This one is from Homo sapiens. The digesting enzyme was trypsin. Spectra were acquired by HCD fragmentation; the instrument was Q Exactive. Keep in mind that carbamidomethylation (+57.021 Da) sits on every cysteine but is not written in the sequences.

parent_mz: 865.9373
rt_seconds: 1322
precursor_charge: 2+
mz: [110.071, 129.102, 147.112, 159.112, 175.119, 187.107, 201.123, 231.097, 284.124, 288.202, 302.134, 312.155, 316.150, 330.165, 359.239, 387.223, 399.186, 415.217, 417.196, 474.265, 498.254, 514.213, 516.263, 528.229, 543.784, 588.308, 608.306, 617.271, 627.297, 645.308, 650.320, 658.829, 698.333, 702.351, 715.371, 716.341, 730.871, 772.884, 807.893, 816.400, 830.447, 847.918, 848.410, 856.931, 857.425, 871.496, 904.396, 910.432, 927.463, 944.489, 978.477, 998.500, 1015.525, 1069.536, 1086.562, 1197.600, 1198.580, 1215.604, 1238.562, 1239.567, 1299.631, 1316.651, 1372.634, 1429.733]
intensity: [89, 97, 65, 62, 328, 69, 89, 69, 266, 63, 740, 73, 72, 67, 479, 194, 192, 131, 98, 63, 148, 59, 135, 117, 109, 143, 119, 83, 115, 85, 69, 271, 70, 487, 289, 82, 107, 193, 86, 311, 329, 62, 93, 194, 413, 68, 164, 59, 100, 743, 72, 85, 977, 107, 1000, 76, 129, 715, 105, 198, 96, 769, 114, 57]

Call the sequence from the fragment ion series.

The precursor has m/z 865.9373 and charge 2+, which gives a neutral mass of 1729.860 Da.

Here is the y series, read from the C-terminus and starting from water plus a proton (19.018):
y1 175.119: +156.101 = R
y2 288.202: +113.083 = L/I
y3 359.239: +71.037 = A
y4 474.265: +115.026 = D
y5 588.308: +114.043 = N
y6 702.351: +114.043 = N
y7 830.447: +128.096 = K
y8 944.489: +114.042 = N
y9 1015.525: +71.036 = A
y10 1086.562: +71.037 = A
y11 1215.604: +129.042 = maybe E
y12 1316.651: +101.047 = T
y13 1429.733: +113.082 = L/I
Gap from the last y ion to MH+: 301.13 = an unassigned stretch

Series: b; read from: N-terminus; start: a proton (1.007):
b2 187.107: +186.100 = a gap that fits S + V (order open)
b3 302.134: +115.027 = D
b4 415.217: +113.083 = L/I
b5 516.263: +101.046 = T
b6 645.308: +129.045 = maybe E
b7 716.341: +71.033 = A
b 1372.634: +656.293 = an unassigned stretch
MH+ less water exceeds the last b ion by 340.22, corresponding to an unassigned stretch

Combined: <186.100>DLT<129.045>AANKNNDALR. These steps give only the mass of each gap. Read L as L or I.

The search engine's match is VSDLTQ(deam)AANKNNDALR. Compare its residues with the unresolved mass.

186.100 = VS (calculated 186.100)
129.045 = Q(deam) (calculated 129.043)
The whole peptide comes to 1729.859 Da, against 1729.860 measured.

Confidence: 0.99
Annotated peaks: 175.119 y1+; 288.202 y2+; 359.239 y3+; 474.265 y4+; 588.308 y5+; 702.351 y6+; 830.447 y7+; 944.489 y8+; 1015.525 y9+; 1086.562 y10+; 543.784 y10++; 1215.604 y11+; 608.306 y11++; 1316.651 y12+; 658.829 y12++; 1429.733 y13+; 715.371 y13++; 772.884 y14++; 816.400 y15++; 187.107 b2+; 302.134 b3+; 415.217 b4+; 516.263 b5+; 645.308 b6+; 716.341 b7+; 1372.634 b13+; 927.463 y8-NH3+; 998.500 y9-NH3+; 1069.536 y10-NH3+; 1197.600 y11-H2O+; 1198.580 y11-NH3+; 1299.631 y12-NH3+; 650.320 y12-NH3++; 807.893 y15-NH3++; 284.124 b3-H2O+; 498.254 b5-H2O+; 627.297 b6-H2O+; 698.333 b7-H2O+; 159.112 a2+; 387.223 a4+; 856.931 precursor-H2O++; 857.425 precursor-NH3++; 231.097 internal-TQ(deam); 312.155 internal-DLT-H2O; 316.150 internal-SDL; 330.165 internal-DLT; 417.196 internal-SDLT